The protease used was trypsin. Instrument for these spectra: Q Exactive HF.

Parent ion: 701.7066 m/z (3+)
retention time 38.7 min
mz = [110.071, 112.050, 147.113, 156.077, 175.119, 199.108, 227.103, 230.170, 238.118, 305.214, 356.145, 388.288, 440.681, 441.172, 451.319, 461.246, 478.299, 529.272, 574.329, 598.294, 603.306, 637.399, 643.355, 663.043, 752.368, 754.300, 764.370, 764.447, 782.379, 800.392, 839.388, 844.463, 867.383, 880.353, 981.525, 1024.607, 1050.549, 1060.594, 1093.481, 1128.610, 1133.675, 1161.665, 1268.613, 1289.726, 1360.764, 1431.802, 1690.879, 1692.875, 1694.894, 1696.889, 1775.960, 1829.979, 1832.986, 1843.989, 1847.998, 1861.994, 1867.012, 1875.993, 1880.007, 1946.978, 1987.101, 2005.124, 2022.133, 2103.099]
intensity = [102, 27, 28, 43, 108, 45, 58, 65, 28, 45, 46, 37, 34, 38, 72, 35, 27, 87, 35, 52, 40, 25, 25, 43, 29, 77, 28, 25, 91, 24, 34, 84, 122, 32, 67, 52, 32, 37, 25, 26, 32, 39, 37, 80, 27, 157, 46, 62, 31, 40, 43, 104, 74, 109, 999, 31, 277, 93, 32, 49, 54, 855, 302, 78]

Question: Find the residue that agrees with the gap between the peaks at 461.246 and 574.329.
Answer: Peak-to-peak difference 113.083; matches leucine or isoleucine (L/I), residue mass 113.084.

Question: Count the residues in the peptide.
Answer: 13 residues in total.

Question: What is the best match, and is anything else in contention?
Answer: (tmtpro)-K(tmtpro)SMS(ph)HQAAIASQR
Probability: 0.98

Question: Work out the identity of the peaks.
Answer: y1 at 175.119 | y4 at 461.246 | y5 at 574.329 | y8 at 844.463 | y9 at 981.525 | b3^2+ at 478.299 | y10-98 at 1050.549 | y12-98 at 1268.613 | b4-98 at 1024.607 | b5-98 at 1161.665 | b6-98 at 1289.726 | b7-98 at 1360.764 | b8-98 at 1431.802 | parent at 2103.099 | imm. H at 110.071 | intact tag at 305.214